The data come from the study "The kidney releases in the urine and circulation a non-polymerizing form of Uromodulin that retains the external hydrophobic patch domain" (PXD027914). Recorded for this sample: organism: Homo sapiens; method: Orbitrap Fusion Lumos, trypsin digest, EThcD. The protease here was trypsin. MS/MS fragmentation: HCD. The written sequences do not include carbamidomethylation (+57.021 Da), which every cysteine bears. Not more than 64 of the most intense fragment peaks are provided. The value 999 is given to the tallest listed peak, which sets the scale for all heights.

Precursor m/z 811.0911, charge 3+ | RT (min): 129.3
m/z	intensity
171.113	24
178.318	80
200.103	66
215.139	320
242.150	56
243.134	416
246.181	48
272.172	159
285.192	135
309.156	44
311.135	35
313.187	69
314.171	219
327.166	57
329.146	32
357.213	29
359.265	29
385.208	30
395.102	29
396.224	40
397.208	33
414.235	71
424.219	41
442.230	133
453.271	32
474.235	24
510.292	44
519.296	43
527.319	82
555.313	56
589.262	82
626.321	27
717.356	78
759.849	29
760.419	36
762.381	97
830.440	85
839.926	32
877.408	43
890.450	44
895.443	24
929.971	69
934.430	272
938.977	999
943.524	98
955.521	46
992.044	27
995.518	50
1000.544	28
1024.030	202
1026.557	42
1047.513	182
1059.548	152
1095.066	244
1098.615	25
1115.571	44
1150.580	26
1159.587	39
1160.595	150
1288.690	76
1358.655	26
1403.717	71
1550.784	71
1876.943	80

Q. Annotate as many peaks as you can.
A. y2 = 246.181 | y3 = 359.265 | y4 = 519.296 | y6 = 762.381 | y7 = 877.408 | y8 = 934.430 | y9 = 1047.513 | y10 = 1160.595 | y11 = 1288.690 | y12 = 1403.717 | y13 = 1550.784 | y14 2+ = 839.926 | y15 2+ = 890.450 | y16 = 1876.943 | y16 2+ = 938.977 | y17 2+ = 995.518 | y18 2+ = 1024.030 | y19 2+ = 1059.548 | y20 2+ = 1095.066 | y21 2+ = 1159.587 | b2 = 243.134 | b3 = 314.171 | b4 = 385.208 | b5 = 442.230 | b6 = 555.313 | y16-H2O 2+ = 929.971 | y21-H2O 2+ = 1150.580 | b5-H2O = 424.219 | a2 = 215.139 | a4 = 357.213 | a5 = 414.235 | a6 = 527.319 | GI internal = 171.113 | AAG internal = 200.103 | AGI internal = 242.150 | PTQ-H2O internal = 309.156 | AAGI internal = 313.187 | PTQ internal = 327.166 | EAAG internal = 329.146 | PTQF internal = 474.235 | PTQFD internal = 589.262 | PTQFDK internal = 717.356

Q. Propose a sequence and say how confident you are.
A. {"LEAAGIPTQFDKLLGDNECLVK": "99%"}

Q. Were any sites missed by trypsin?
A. 1 missed, following K12.

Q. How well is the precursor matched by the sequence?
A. The deviation from the calculated m/z of 811.0894 is +2.1 ppm.

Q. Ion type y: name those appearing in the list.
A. y2, y3, y4, y6, y7, y8, y9, y10, y11, y12, y13, y14, y15, y16, y17, y18, y19, y20 and y21.